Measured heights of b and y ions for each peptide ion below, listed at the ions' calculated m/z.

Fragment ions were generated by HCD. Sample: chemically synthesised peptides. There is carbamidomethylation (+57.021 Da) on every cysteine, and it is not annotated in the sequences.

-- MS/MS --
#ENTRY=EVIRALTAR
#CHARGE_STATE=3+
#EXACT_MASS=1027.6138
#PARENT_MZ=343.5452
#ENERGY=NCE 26
m/e,Relative intensity,assignment
174.11,40,y3++
175.12,240,y1+
246.16,150,y2+
344.22,939,y6++
347.20,999,y3+
400.76,799,y7++
450.29,120,y8++
460.29,100,y4+
531.32,100,y5+

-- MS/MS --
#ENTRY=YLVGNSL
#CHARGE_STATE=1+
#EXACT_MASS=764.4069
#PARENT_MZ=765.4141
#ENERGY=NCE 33
m/e,Relative intensity,assignment
132.10,10,y1+
219.13,200,y2+
277.15,999,b2+
333.18,70,y3+
376.22,70,b3+
390.20,40,y4+
433.24,50,b4+
489.27,160,y5+
547.29,40,b5+
602.35,20,y6+
634.32,30,b6+

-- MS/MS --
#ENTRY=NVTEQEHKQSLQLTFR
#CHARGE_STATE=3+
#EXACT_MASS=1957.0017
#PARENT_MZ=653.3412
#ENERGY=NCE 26
m/e,Relative intensity,assignment
175.12,10,y1+
214.12,120,b2+
315.17,20,b3+
423.24,20,y3+
536.32,40,y4+
560.83,20,y9++
629.36,50,y10++
647.82,20,b11++
664.38,60,y5+
693.88,30,y11++
757.91,60,y12++
777.46,20,y6+
822.43,120,y13++
872.95,999,y14++
922.49,30,y15++
992.55,40,y8+
1120.65,20,y9+

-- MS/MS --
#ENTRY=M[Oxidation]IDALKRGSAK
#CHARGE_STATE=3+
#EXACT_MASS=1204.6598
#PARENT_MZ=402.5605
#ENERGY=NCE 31
m/e,Relative intensity,assignment
147.11,200,y1+
218.15,60,y2+
259.66,20,y5++
261.13,70,b2+
323.70,30,y6++
362.20,40,y4+
376.15,30,b3+
380.25,100,y7++
415.76,400,y8++
447.19,20,b4+
451.25,30,b8++
473.28,999,y9++
518.30,90,y5+
530.28,20,b10++
646.40,140,y6+
759.48,90,y7+
830.52,40,y8+
945.55,20,y9+

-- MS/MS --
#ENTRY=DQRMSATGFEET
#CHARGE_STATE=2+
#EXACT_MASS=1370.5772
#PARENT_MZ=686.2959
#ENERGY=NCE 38
m/e,Relative intensity,assignment
120.07,712,y1+
244.09,123,b2+
249.11,27,y2+
378.15,27,y3+
395.68,27,b7++
400.19,233,b3+
424.19,68,b8++
531.23,82,b4+
618.27,164,b5+
689.30,205,b6+
790.35,219,b7+
847.37,999,b8+
994.44,465,b9+
1123.48,356,b10+
1252.53,27,b11+

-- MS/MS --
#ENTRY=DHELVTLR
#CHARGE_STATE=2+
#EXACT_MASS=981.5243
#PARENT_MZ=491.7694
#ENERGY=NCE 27
m/e,Relative intensity,assignment
175.12,80,y1+
253.09,839,b2+
288.20,20,y2+
382.14,370,b3+
389.25,150,y3+
434.26,420,y7++
488.32,310,y4+
495.22,130,b4+
594.29,50,b5+
601.40,569,y5+
695.34,20,b6+
730.45,999,y6+

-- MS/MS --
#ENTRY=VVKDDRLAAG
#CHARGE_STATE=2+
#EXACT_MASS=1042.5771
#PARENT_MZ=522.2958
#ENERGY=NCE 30
m/e,Relative intensity,assignment
147.08,40,y2+
199.14,240,b2+
218.11,10,y3+
413.74,10,b7++
423.23,999,y8++
442.27,20,b4+
449.26,80,b8++
472.76,410,y9++
484.78,90,b9++
487.30,50,y5+
557.29,20,b5+
602.33,160,y6+
717.35,480,y7+
845.45,789,y8+
897.52,30,b8+
944.52,70,y9+

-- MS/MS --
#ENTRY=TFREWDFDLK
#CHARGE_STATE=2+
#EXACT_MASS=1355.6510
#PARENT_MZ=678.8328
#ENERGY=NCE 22
m/e,Relative intensity,assignment
147.11,230,y1+
260.20,999,y2+
375.22,30,y3+
405.22,20,b3+
522.29,390,y4+
534.27,20,b4+
549.24,60,b8++
554.77,10,y8++
605.78,20,b9++
637.32,20,y5+
720.35,30,b5+
823.40,10,y6+
835.37,440,b6+
952.44,20,y7+
982.44,40,b7+
1097.47,859,b8+
1210.55,250,b9+

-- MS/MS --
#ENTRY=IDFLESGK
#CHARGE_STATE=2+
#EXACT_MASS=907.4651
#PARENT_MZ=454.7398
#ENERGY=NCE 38
m/e,Relative intensity,assignment
147.11,240,y1+
204.13,360,y2+
229.12,260,b2+
291.17,999,y3+
376.19,150,b3+
420.21,470,y4+
533.29,340,y5+
680.36,260,y6+
795.39,200,y7+

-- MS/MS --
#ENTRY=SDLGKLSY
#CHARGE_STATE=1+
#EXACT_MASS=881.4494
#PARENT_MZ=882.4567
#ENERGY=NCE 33
m/e,Relative intensity,assignment
182.08,30,y1+
203.07,100,b2+
269.11,40,y2+
316.15,260,b3+
373.17,370,b4+
501.27,330,b5+
510.29,210,y4+
567.31,150,y5+
614.35,999,b6+
680.40,180,y6+
701.38,340,b7+

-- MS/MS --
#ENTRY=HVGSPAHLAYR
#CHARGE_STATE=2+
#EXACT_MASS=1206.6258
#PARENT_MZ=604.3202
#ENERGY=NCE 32
m/e,Relative intensity,assignment
175.12,50,y1+
237.13,649,b2+
294.16,30,b3+
330.18,10,y5++
338.18,20,y2+
381.19,80,b4+
409.22,30,y3+
414.23,50,y7++
435.73,10,b9++
457.75,20,y8++
486.26,30,y9++
522.30,30,y4+
535.79,100,y10++
549.28,20,b6+
659.36,30,y5+
686.34,10,b7+
730.40,20,y6+
827.45,240,y7+
914.48,70,y8+
971.51,999,y9+
1070.57,220,y10+

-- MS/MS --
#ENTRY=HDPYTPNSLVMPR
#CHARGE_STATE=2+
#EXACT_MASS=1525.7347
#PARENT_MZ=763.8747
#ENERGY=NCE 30
m/e,Relative intensity,assignment
175.12,10,y1+
253.09,999,b2+
272.17,30,y2+
403.21,20,y3+
457.25,10,y8++
502.28,10,y4+
507.77,20,y9++
513.21,20,b4+
614.26,30,b5+
615.36,10,y5+
637.83,60,y11++
695.35,10,y12++
816.44,10,y7+
913.49,290,y8+
1014.54,80,y9+
1177.60,40,y10+
1255.58,10,b11+
1274.66,869,y11+
1389.68,70,y12+

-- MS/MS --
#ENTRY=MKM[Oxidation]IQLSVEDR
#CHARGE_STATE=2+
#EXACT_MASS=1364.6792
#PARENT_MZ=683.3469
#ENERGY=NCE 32
m/e,Relative intensity,assignment
175.12,441,y1+
260.14,674,b2+
290.15,290,y2+
407.18,383,b3+
419.19,116,y3+
518.26,151,y4+
520.26,116,b4+
553.78,23,y9++
605.29,593,y5+
617.83,290,y10++
648.32,81,b5+
718.37,755,y6+
761.40,58,b6+
846.43,906,y7+
959.52,999,y8+
1076.55,35,b9+
1106.55,569,y9+
1191.57,23,b10+

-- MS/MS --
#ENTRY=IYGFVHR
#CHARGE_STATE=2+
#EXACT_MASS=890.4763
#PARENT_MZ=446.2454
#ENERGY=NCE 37
m/e,Relative intensity,assignment
175.12,440,y1+
277.15,50,b2+
279.66,10,y4++
308.17,30,y5++
312.18,140,y2+
334.18,40,b3+
389.70,20,y6++
411.25,160,y3+
558.31,90,y4+
615.34,999,y5+
778.40,519,y6+